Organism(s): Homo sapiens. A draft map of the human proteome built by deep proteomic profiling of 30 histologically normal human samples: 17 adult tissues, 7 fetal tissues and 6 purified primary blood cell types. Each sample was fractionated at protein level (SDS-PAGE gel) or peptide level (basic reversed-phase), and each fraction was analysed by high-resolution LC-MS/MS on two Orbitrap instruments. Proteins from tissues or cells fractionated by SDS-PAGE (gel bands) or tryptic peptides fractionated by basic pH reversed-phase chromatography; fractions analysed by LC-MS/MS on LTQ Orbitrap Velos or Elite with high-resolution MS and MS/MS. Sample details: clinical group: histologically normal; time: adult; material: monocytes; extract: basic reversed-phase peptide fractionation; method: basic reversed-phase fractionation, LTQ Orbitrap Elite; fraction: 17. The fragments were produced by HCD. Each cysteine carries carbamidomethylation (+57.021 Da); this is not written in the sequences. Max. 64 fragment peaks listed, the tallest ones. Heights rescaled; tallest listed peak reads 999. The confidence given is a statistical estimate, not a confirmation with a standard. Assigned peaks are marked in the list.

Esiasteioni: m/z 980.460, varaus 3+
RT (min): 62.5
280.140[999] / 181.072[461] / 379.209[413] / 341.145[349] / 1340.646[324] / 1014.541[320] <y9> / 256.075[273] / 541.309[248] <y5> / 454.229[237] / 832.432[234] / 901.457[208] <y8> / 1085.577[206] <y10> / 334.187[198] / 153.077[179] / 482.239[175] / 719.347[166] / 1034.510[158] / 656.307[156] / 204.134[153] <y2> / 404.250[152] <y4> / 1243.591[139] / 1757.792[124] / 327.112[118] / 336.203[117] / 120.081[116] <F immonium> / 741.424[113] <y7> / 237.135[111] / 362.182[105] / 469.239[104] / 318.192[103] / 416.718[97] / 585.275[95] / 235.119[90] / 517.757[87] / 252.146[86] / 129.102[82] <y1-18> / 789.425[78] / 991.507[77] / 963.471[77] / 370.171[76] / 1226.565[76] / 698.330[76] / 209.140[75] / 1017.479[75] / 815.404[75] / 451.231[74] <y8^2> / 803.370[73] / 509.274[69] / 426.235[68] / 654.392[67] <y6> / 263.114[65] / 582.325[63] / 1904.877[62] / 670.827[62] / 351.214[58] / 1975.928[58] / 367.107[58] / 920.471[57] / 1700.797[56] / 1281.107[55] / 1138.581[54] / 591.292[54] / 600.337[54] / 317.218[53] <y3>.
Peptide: [+42.0106]-HVVPDQLMAFGGSSEPCALCSLHSIGK
Chance of being right: 0.90
Modified residues: acetylation on the N-terminus; Theoretical neutral mass: 2938.3776 Da; From protein: Macrophage migration inhibitory factor (MIF, P14174); Protein positions: 41-67; Measured neutral mass: 2938.358 Da; Order taken from the database: H1-C17, G26-K27